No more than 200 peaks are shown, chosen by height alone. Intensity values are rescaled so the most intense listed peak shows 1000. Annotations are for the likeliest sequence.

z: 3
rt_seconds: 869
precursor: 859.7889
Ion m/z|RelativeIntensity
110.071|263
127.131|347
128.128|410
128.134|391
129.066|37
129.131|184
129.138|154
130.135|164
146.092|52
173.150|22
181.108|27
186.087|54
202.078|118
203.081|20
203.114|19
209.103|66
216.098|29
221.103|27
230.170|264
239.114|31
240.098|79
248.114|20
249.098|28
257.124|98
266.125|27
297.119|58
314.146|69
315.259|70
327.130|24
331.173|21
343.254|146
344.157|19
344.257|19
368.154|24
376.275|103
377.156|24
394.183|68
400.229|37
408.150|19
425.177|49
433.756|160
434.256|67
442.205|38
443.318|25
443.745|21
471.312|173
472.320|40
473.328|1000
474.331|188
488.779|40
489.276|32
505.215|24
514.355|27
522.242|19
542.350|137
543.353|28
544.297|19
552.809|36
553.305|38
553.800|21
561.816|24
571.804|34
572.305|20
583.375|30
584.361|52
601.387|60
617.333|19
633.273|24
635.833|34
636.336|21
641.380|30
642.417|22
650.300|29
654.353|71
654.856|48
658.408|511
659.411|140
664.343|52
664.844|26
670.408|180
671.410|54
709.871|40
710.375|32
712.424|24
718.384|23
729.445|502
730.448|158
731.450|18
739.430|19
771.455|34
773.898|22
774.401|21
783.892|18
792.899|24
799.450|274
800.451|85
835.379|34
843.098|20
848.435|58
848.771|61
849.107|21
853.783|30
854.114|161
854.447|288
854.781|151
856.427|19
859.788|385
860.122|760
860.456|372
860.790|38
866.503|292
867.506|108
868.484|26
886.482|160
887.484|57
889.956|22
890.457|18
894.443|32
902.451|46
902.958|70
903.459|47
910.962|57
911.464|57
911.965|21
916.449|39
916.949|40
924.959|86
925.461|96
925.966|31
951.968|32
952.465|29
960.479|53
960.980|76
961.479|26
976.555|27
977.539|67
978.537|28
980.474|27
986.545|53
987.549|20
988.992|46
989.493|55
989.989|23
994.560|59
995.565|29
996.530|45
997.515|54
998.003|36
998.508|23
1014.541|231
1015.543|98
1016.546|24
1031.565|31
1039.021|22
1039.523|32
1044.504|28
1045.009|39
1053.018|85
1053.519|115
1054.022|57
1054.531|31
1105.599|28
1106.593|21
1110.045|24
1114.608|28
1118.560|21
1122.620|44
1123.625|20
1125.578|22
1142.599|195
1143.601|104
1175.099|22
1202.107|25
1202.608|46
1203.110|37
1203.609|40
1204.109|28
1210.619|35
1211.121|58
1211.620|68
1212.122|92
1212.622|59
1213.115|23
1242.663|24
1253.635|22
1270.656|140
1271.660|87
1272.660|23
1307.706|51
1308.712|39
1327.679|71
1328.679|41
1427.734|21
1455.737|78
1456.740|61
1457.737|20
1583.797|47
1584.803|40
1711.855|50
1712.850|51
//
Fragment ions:
376.275	y1 +K[+229.1629]
473.328	y2 +P
601.387	y3 +Q
658.408	y4 +G
729.445	y5 +A
866.503	y6 +H
433.756	y6²⁺
994.560	y7 +Q
1122.620	y8 +Q
561.816	y8²⁺
1307.706	y10 +GQ
654.353	y10²⁺
718.384	y11²⁺ +Q
889.956	y14²⁺ +SQQ
343.254	b1 +[+229.1629]-L
471.312	b2 +Q
542.350	b3 +A
670.408	b4 +Q
799.450	b5 +E
886.482	b6 +S
1014.541	b7 +Q
1142.599	b8 +Q
1270.656	b9 +Q
1327.679	b10 +G
1455.737	b11 +Q
1583.797	b12 +Q
1711.855	b13 +Q
924.959	b14²⁺ +H
960.479	b15²⁺ +A
988.992	b16²⁺ +G
1053.018	b17²⁺ +Q
583.375	y3-H2O
584.361	y3-NH3
641.380	y4-NH3
712.424	y5-NH3
977.539	y7-NH3
1105.599	y8-NH3
553.305	y8-NH3²⁺
617.333	y9-NH3²⁺
709.871	y11-NH3²⁺
773.898	y12-NH3²⁺
996.530	b7-H2O
997.515	b7-NH3
1125.578	b8-NH3
1253.635	b9-NH3
916.449	b14-NH3²⁺
951.968	b15-NH3²⁺
980.474	b16-NH3²⁺
1044.504	b17-NH3²⁺
315.259	a1
443.318	a2
514.355	a3
642.417	a4
771.455	a5
986.545	a7
1114.608	a8
1242.663	a9
1427.734	a11
853.783	p-H2O³⁺
854.114	p-NH3³⁺
859.788	p³⁺
129.066	int AG
181.108	int HA-CO
186.087	int QG
209.103	int HA
216.098	int SQ
257.124	int QQ
266.125	int QH
314.146	int QQG
344.157	int SQQ
394.183	int QQH
442.205	int QQQG
522.242	int QQQH
110.071	imm. H
230.170	cleaved tag
127.131	reporter ion
128.128	reporter ion
128.134	reporter ion
129.131	reporter ion
129.138	reporter ion
130.135	reporter ion
344.257	b1 M+1
434.256	y6²⁺ M+1
472.320	b2 M+1
474.331	y2 M+1
543.353	b3 M+1
654.856	y10²⁺ M+1
659.411	y4 M+1
671.410	b4 M+1
710.375	y11-NH3²⁺ M+1
730.448	y5 M+1
731.450	y5 M+2
774.401	y12-NH3²⁺ M+1
800.451	b5 M+1
854.447	p-NH3³⁺ M+1
854.781	p-NH3³⁺ M+2
860.122	p³⁺ M+1
860.456	p³⁺ M+2
860.790	p³⁺ M+3
867.506	y6 M+1
887.484	b6 M+1
890.457	y14²⁺ M+1
916.949	b14-NH3²⁺ M+1
925.461	b14²⁺ M+1
925.966	b14²⁺ M+2
952.465	b15-NH3²⁺ M+1
960.980	b15²⁺ M+1
961.479	b15²⁺ M+2
978.537	y7-NH3 M+1
987.549	a7 M+1
989.493	b16²⁺ M+1
989.989	b16²⁺ M+2
995.565	y7 M+1
1015.543	b7 M+1
1016.546	b7 M+2
1045.009	b17-NH3²⁺ M+1
1053.519	b17²⁺ M+1
1054.022	b17²⁺ M+2
1054.531	b17²⁺ M+3
1106.593	y8-NH3 M+1
1123.625	y8 M+1
1143.601	b8 M+1
1271.660	b9 M+1
1272.660	b9 M+2
1308.712	y10 M+1
1328.679	b10 M+1
1456.740	b11 M+1
1457.737	b11 M+2
1584.803	b12 M+1
1712.850	b13 M+1
Proposed sequence: [+229.1629]-LQAQESQQQGQQQHAGQPK[+229.1629]
Estimated probability: 99%
Next best: none close
Protein: Type VI secretion system contractile sheath protein TssC (EU348_16560, A0A411DQQ7)
Protein positions: 5-23

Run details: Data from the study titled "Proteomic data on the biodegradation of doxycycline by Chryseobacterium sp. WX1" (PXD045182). The biological source of the sample is Chryseobacterium sp. P567. Sample conditions: strain: WX1; material: cells; time: 24 h; medium: doxycycline degradation medium. The sample was digested using trypsin. The measurements used Orbitrap Exploris 480 as the mass spectrometer and HCD for fragmentation.